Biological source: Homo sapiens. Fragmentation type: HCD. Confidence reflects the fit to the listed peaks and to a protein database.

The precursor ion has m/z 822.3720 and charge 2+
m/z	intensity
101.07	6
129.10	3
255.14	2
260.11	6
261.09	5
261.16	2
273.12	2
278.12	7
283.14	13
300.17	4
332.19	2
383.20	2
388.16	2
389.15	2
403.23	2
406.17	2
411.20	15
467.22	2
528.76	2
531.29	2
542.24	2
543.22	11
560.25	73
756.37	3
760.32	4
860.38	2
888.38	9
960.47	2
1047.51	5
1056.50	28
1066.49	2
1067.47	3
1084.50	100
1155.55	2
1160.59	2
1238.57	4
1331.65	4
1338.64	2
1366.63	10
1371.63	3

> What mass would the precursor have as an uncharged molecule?
A neutral mass of 1642.729 Da follows from (m/z − 1.00728) × 2.

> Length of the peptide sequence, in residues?
Length: 15 residues.

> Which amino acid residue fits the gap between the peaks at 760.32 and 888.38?
gap=128.06; residue=glutamine (Q); residue mass=128.06

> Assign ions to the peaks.
y2 278.12 | y3 406.17 | y5 560.25 | y7 756.37 | y10 1155.55 | y12 1371.63 | b3 273.12 | b7 760.32 | b8 888.38 | b10 1084.50 | b12 1238.57 | b13 1366.63 | y2-H2O 260.11 | y2-NH3 261.09 | y3-H2O 388.16 | y3-NH3 389.15 | y5-NH3 543.22 | b10-H2O 1066.49 | b10-NH3 1067.47 | a8 860.38 | a10 1056.50 | a13 1338.64 | internal-PGQ 283.14 | internal-PGQQ 411.20 | imm(Q) 101.07

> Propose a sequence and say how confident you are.
SGQSEDRQPVPGQQM
Match confidence: 99%